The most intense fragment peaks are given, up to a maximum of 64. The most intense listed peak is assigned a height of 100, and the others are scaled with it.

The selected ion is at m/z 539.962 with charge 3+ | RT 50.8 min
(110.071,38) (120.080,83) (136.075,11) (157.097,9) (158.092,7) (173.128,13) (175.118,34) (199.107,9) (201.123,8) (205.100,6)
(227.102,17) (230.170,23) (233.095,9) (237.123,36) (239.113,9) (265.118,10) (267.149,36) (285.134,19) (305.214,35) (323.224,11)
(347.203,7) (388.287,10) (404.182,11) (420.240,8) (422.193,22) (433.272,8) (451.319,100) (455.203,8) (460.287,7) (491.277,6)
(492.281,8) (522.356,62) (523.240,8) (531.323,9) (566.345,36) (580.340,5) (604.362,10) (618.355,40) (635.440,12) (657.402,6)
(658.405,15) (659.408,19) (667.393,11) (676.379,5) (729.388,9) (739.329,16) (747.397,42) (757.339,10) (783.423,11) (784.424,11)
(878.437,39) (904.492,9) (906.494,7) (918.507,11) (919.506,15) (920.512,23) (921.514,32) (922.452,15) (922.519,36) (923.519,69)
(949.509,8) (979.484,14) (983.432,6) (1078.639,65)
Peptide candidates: {"FHHTFSPEIAK[TMTpro]": "confident, 99%"}
Calculated monoisotopic mass: 1616.8636 Da; Explained intensity: 32%; Cleavages seen: 7 of 10; From protein: Protein disulfide-isomerase A4 (Pdia4, P08003); Residues: 329-339; Species: Mus musculus; Measured neutral mass: 1616.864 Da
Assignments:
(110.071,38)(immonium H) (120.080,83)(immonium F) (136.075,11)(?) (157.097,9)(?) (158.092,7)(?) (173.128,13)(?) (175.118,34)(?) (199.107,9)(?) (201.123,8)(?) (205.100,6)(?)
(227.102,17)(?) (230.170,23)(?) (233.095,9)(?) (237.123,36)(?) (239.113,9)(?) (265.118,10)(?) (267.149,36)(?) (285.134,19)(b2) (305.214,35)(cleaved tag) (323.224,11)(?)
(347.203,7)(?) (388.287,10)(?) (404.182,11)(b3-H2O) (420.240,8)(?) (422.193,22)(b3) (433.272,8)(?) (451.319,100)(y1) (455.203,8)(?) (460.287,7)(?) (491.277,6)(?)
(492.281,8)(?) (522.356,62)(y2) (523.240,8)(b4) (531.323,9)(?) (566.345,36)(?) (580.340,5)(?) (604.362,10)(?) (618.355,40)(?) (635.440,12)(y3) (657.402,6)(?)
(658.405,15)(?) (659.408,19)(?) (667.393,11)(?) (676.379,5)(?) (729.388,9)(?) (739.329,16)(b6-H2O) (747.397,42)(?) (757.339,10)(b6) (783.423,11)(?) (784.424,11)(?)
(878.437,39)(?) (904.492,9)(?) (906.494,7)(?) (918.507,11)(?) (919.506,15)(?) (920.512,23)(?) (921.514,32)(?) (922.452,15)(?) (922.519,36)(?) (923.519,69)(?)
(949.509,8)(?) (979.484,14)(?) (983.432,6)(b8) (1078.639,65)(?)

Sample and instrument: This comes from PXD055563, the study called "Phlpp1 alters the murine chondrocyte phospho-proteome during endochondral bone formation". The sample material stems from Mus musculus. Recorded for this sample: material: chondrocytes; extract: total protein (unenriched); fraction: 11. Digestion was done with trypsin. Instrument of acquisition: Orbitrap Fusion Lumos.